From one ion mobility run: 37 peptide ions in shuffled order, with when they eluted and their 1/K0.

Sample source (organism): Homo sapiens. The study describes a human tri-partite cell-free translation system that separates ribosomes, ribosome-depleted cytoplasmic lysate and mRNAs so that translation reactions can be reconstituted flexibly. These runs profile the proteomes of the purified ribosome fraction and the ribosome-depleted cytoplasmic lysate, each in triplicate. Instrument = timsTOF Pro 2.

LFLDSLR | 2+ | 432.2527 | 71.8 min | 0.805
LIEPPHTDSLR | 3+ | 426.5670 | 41.7 min | 0.811
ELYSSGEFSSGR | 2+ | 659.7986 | 40.0 min | 0.930
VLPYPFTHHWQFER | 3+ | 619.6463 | 71.3 min | 0.872
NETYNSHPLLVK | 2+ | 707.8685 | 34.8 min | 0.999
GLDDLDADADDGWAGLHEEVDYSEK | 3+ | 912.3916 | 80.7 min | 0.981
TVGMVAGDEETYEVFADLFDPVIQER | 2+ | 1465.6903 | 105.3 min | 1.394
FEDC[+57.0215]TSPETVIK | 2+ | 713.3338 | 48.3 min | 0.960
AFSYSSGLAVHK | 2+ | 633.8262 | 41.4 min | 0.951
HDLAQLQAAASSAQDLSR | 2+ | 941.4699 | 59.7 min | 1.097
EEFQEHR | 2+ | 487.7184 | 9.8 min | 0.791
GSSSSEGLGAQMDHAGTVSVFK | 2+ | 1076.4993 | 59.0 min | 1.299
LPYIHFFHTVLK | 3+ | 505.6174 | 76.9 min | 0.773
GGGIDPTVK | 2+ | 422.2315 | 22.2 min | 0.747
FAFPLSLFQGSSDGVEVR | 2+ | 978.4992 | 104.7 min | 1.172
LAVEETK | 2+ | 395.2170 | 16.9 min | 0.753
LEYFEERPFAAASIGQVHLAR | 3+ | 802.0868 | 77.3 min | 1.057
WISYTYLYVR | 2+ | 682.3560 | 83.9 min | 0.979
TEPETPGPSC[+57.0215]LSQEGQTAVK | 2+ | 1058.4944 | 48.3 min | 1.180
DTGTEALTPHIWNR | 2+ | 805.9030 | 62.4 min | 1.071
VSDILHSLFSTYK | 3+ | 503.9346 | 88.6 min | 0.789
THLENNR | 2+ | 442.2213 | 5.4 min | 0.767
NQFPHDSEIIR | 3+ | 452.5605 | 38.8 min | 0.727
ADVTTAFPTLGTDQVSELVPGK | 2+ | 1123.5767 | 95.5 min | 1.239
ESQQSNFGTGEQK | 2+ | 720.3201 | 14.4 min | 0.952
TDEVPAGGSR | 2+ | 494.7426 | 13.1 min | 0.805
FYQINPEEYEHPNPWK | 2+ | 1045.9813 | 71.1 min | 1.175
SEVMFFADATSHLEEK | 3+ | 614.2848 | 76.4 min | 0.909
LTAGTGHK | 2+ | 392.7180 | 8.5 min | 0.745
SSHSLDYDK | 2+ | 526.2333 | 11.4 min | 0.837
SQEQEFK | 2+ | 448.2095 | 11.5 min | 0.775
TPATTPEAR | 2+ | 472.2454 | 12.2 min | 0.808
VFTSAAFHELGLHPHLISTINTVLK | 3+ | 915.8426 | 88.0 min | 1.092
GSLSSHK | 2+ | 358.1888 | 1.0 min | 0.702
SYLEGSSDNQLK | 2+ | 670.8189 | 33.3 min | 0.953
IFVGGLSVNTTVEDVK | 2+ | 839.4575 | 80.3 min | 1.102
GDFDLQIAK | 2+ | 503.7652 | 60.0 min | 0.830